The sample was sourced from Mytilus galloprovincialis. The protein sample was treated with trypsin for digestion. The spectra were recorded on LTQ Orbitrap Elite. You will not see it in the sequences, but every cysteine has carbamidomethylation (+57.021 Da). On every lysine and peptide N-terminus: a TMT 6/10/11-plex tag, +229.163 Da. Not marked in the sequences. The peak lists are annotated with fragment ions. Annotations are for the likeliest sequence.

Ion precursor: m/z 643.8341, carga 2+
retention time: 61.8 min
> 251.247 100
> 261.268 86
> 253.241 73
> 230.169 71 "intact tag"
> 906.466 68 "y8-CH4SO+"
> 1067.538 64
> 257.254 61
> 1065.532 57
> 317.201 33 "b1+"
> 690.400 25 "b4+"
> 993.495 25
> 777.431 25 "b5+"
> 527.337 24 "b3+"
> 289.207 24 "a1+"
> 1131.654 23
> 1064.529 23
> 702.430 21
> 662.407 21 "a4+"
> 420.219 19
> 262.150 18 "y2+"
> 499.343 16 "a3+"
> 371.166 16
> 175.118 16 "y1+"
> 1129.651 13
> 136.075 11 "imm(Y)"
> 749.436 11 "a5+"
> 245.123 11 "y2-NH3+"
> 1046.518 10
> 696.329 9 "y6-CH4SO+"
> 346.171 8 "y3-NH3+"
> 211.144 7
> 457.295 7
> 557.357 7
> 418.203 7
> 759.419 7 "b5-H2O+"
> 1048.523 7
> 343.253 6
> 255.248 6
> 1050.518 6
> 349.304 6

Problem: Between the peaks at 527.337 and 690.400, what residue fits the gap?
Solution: Observed difference: 163.063. Matching residue: tyrosine (Y). Residue mass: 163.063.

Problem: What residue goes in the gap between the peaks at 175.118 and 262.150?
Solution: The difference is 87.032, which corresponds to serine (S), residue mass 87.032.

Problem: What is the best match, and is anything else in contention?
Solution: SPLYSM[Oxidation]TSR (confidence 0.99)

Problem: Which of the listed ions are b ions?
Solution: b1, b3, b4 and b5.